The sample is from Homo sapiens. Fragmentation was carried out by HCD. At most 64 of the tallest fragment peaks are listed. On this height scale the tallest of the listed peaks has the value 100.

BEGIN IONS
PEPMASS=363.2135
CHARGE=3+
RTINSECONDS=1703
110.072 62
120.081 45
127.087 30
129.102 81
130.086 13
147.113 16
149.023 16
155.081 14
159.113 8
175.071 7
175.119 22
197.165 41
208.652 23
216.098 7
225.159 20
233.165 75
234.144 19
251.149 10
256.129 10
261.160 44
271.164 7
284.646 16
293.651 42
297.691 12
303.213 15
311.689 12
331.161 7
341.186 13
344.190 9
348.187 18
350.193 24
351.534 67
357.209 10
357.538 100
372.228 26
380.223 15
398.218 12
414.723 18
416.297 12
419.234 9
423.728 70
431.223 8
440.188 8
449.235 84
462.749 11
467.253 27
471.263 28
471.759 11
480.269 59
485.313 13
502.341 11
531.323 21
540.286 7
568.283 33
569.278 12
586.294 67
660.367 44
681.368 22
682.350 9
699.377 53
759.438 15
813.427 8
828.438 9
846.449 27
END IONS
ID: KIFLHTNSK
Estimated probability: 0.99
Alternatives: none close
Mods: none
Error: +0.1 ppm
Protein match: Sorting nexin-11 (SNX11, Q9Y5W9)
Species: Homo sapiens
Precursor neutral mass: 1086.619 Da
Interpreted peaks:
- precursor-NH3+++, 357.538
- y4, 449.235
- y1-H2O, 129.102
- int. IF-CO, 233.165
- y7++, 423.728
- y5, 586.294
- H immonium, 110.072
- y8++, 480.269
- y6, 699.377
- F immonium, 120.081
- int. IF, 261.160
- y5++, 293.651
- y5-H2O, 568.283
- b8++, 471.263
- y7, 846.449
- b3-NH3, 372.228
- y6++, 350.193
- y6-H2O, 681.368
- b2-NH3, 225.159
- y2, 234.144
- y7-H2O++, 414.723
- y3, 348.187
- y1, 147.113
- y5-H2O++, 284.646
- y1-NH3, 130.086
- y6-H2O++, 341.186
- b4-NH3, 485.313
- int. FLH, 398.218
- b5-NH3++, 311.689
- b8-NH3++, 462.749
- y8-NH3++, 471.759
- b4, 502.341
- int. LH, 251.149
- precursor-H2O+++, 357.209
- y6-NH3, 682.350
- y7-H2O, 828.438
- b7-NH3++, 419.234
- y4-H2O, 431.223
- int. HTNS, 440.188
- int. TN, 216.098
- y3-NH3, 331.161